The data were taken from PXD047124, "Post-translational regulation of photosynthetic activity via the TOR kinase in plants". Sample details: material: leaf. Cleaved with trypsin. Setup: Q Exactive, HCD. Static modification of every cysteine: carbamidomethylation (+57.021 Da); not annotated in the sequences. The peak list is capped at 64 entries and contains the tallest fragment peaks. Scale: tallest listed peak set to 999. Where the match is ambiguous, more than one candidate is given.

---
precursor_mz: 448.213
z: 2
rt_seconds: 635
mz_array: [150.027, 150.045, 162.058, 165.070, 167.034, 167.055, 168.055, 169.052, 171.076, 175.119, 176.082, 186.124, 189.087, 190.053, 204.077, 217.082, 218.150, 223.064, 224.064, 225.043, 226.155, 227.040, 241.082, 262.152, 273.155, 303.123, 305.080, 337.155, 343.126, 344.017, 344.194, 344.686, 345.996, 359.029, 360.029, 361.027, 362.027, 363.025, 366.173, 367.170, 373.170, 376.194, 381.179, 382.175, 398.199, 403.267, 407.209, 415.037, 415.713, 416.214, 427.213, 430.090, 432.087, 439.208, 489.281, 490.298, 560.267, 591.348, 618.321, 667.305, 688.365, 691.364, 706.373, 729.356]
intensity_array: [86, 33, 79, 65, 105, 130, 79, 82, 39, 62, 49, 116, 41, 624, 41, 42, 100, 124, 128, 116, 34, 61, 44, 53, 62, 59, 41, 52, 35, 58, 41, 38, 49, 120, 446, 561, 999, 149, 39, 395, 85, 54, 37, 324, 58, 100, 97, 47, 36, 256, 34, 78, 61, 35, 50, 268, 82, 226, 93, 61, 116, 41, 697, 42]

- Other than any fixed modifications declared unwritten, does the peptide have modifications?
  Yes, this peptide has acetylation on the N-terminus and oxidation on M1.

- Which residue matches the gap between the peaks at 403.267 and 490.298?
  The spacing comes out at 87.031. That corresponds to serine (S), residue mass 87.032.

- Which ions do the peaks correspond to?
  y2+ +AK 218.150
y4+ +GK 403.267
y5+ +S 490.298
y6+ +T 591.348
y7+ +D 706.373
b1+ +[+42.0106]-M[+15.9949] 190.053
b2+ +D 305.080
y7-H2O+ 688.365
y7-H2O++ 344.686
b2-CH4SO+ 241.082
a1+ 162.058
precursor-CH4SO++ 416.214
precursor-H2O++ 439.208
internal SGK 273.155
internal SGKA 344.194

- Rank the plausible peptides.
  [+42.0106]-M[+15.9949]DTSGKAK
Estimated probability: 99%